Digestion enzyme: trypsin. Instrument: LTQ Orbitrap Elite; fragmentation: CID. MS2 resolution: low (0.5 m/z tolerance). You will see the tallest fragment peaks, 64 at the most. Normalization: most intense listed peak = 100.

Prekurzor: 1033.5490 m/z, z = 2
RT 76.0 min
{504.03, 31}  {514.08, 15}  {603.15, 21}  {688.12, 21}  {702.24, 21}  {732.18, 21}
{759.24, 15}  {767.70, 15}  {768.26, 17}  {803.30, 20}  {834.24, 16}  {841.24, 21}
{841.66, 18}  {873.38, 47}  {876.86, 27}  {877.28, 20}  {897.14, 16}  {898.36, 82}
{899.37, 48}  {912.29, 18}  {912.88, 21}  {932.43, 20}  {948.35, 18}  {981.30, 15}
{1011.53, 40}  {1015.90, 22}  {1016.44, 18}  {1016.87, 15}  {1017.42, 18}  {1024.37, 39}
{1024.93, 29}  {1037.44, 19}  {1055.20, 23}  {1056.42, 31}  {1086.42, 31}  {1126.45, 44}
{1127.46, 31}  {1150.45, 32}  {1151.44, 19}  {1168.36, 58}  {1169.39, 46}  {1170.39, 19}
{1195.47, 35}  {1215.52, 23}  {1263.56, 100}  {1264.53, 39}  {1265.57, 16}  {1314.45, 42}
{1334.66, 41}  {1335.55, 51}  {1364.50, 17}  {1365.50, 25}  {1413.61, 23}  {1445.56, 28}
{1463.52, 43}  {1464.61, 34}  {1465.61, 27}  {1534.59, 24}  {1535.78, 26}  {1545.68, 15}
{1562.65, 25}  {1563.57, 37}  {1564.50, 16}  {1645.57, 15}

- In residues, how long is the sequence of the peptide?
  Peptide length = 20 residues.

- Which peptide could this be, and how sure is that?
  ELAAFAEAHDLPVVVTQAGK (very high)

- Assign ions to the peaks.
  [(504.03, "y5"), (702.24, "y7 +VV"), (898.36, "y9 +PV"), (1011.53, "y10 +L"), (1126.45, "y11 +D"), (1263.56, "y12 +H"), (1334.66, "y13 +A"), (1463.52, "y14 +E"), (1534.59, "y15 +A"), (767.70, "y15²⁺"), (841.24, "y16²⁺ +F"), (876.86, "y17²⁺ +A"), (732.18, "b7"), (803.30, "b8 +A"), (1055.20, "b10 +HD"), (1168.36, "b11 +L"), (1364.50, "b13 +PV"), (1562.65, "b15 +VV"), (514.08, "b5-H2O"), (1037.44, "b10-H2O"), (1150.45, "b11-H2O"), (1645.57, "b16-H2O"), (603.15, "b6 or y6"), (912.29, "a9 or y18²⁺"), (1445.56, "b14-H2O or y14-H2O"), (1024.37, "prec-H2O²⁺"), (899.37, "y9+i"), (1127.46, "y11+i"), (1151.44, "b11-H2O+i"), (1169.39, "b11+i"), (1264.53, "y12+i"), (1464.61, "y14+i"), (1535.78, "y15+i")]